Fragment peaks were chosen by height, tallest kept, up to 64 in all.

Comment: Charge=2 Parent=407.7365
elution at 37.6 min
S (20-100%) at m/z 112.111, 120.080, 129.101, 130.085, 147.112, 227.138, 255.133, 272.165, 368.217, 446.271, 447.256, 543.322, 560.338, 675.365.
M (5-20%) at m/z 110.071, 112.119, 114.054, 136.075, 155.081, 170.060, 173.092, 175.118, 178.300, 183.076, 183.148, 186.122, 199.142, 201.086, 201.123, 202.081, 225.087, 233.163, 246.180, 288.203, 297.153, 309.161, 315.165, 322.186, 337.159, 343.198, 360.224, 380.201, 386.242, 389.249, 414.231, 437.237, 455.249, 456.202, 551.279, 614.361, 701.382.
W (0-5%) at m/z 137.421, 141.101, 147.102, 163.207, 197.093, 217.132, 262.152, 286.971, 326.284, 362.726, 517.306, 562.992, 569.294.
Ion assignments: 147.112 is y1 +K, 246.180 is y2 +V, 360.224 is y3 +N, 447.256 is y4 +S, 560.338 is y5 +I, 675.365 is y6 +D, 255.133 is b2 +(+26)-ID, 368.217 is b3 +I, 455.249 is b4 +S, 569.294 is b5 +N, 129.101 is y1-H2O, 130.085 is y1-NH3, 343.198 is y3-NH3, 437.237 is b4-H2O, 551.279 is b5-H2O, 112.111 is a1, 227.138 is a2, 201.123 is int(IS), 202.081 is int(SN), 297.153 is int(ISN-H2O), 315.165 is int(ISN), 414.231 is int(ISNV)
ID: (+26)-IDISNVK (confidence 65%) or (+26)-LDISNVK (confidence 20%)

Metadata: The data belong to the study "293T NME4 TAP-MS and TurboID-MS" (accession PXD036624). The sample is from Homo sapiens. HEK293T cells stably expressing NME4 fused to an SFB triple tag or to TurboID were used. Interacting proteins were identified by tandem affinity purification-MS or by proximity biotinylation-MS, with two runs each. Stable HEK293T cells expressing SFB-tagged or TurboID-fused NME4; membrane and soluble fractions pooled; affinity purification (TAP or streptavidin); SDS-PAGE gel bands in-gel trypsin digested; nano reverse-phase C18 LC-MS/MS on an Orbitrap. Sample details: strain: HEK293T; material: cells; treatment: bait: NME4. The proteins were cleaved with trypsin. MS instrument: Q Exactive HF | fragmentation: HCD.